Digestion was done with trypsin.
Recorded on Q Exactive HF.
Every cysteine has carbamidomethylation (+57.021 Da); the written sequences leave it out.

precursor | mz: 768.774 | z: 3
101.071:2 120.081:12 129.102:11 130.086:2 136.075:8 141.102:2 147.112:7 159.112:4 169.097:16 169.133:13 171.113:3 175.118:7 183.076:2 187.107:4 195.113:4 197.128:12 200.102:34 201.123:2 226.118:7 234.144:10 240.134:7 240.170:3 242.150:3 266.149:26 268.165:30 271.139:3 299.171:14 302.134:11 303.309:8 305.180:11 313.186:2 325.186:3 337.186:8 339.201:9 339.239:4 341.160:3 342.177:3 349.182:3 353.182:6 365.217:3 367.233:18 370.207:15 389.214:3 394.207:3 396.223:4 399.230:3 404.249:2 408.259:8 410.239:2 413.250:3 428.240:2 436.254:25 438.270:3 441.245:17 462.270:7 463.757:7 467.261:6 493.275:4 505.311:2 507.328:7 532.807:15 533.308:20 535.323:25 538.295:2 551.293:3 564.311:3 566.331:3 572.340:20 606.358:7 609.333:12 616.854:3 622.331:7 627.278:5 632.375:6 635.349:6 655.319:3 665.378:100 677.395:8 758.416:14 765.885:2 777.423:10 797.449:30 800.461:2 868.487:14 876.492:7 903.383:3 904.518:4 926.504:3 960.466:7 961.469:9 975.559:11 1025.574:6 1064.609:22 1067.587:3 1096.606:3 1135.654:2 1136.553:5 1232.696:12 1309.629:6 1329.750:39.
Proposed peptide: AQVAAPAPAVVPPAPVAPQPAVASK, probability 0.99
Modified residues: none; Monoisotopic mass: 2303.3002 Da; Matched intensity: 75%; Bond coverage: 19 of 24; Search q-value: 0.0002; Precursor neutral mass: 2303.300 Da; Order not shown by the fragments: A1-Q2, P8-A9, P15-V16, P18-Q19, P20-A21
Labelled peaks: 101.07 [Imm-Q]; 129.10 [y1-H2O]; 130.09 [y1-NH3]; 141.10 [internal AP-CO]; 147.11 [y1]; 169.10 [internal AP]; 169.13 [internal VP-CO]; 171.11 [internal VA]; 183.08 [b2-NH3]; 195.11 [internal PP]; 197.13 [internal VP]; 200.10 [b2]; 226.12 [internal PQ]; 234.14 [y2]; 240.13 [internal AAP]; 242.15 [internal VAA]; 266.15 [internal PAP]; 268.17 [internal PAV]; 299.17 [b3]; 305.18 [y3]; 337.19 [internal APAP]; 339.20 [internal VAAP]; 353.18 [b4-NH3]; 365.22 [internal VPPA]; 367.23 [internal PAVV]; 370.21 [b4]; 394.21 [internal APQP]; 396.22 [internal VAPQ]; 399.23 [y8^2+]; 404.25 [y4]; 413.25 [a5]; 436.25 [internal PAPAV]; 441.25 [b5]; 462.27 [internal PPAPV]; 493.28 [internal PVAPQ]; 532.81 [y11^2+]; 533.31 [internal PPAPVA]; 535.32 [internal PAPAVV]; 538.30 [b6]; 564.31 [internal PQPAVA]; 572.34 [y6]; 609.33 [b7]; 616.85 [y13^2+]; 665.38 [y14^2+]; 777.42 [b9]; 797.45 [y8]; 868.49 [y9]; 876.49 [b10]; 975.56 [b11]; 1064.61 [y11]; 1135.65 [y12]; 1232.70 [y13]; 1329.75 [y14]